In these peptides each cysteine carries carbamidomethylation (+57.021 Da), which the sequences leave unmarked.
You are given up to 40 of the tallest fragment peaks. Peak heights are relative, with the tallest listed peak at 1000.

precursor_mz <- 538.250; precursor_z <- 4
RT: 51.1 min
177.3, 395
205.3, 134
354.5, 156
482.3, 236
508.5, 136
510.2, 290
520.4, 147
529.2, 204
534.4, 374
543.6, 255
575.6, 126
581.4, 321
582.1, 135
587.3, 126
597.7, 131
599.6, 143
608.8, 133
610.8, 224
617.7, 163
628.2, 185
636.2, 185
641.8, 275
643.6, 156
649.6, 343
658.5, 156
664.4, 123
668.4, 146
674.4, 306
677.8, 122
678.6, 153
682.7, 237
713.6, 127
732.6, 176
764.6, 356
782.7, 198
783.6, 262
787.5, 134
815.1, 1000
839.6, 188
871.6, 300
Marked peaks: [(177.3, "a2"), (354.5, "y6++"), (508.5, "y4"), (510.2, "y12+++"), (581.4, "y14+++"), (636.2, "y5"), (649.6, "y16+++"), (682.7, "y11++"), (764.6, "y12++"), (815.1, "y13++"), (871.6, "y14++")]
Possible sequences:
1) GFGFITYCRPEDAKDAM(+15.99)R	99%
PTMs: oxidation on M17 | Calculated mass: 2148.9721 Da | Bond coverage: 8 of 17 | Measured neutral mass: 2148.971 Da | Residues the ladder does not order: G1-F2, G3-F4, C8-D12, D15-R18

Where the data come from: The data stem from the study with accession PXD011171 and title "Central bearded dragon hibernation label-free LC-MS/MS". The sample was taken from Pogona vitticeps. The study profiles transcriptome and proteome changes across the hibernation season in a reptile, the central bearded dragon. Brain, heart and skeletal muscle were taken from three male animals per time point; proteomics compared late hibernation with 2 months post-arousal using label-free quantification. For digestion, trypsin was used. Mass spectrometer: Orbitrap Fusion Lumos. Fragments were measured at unit resolution, so match them within 0.5 m/z.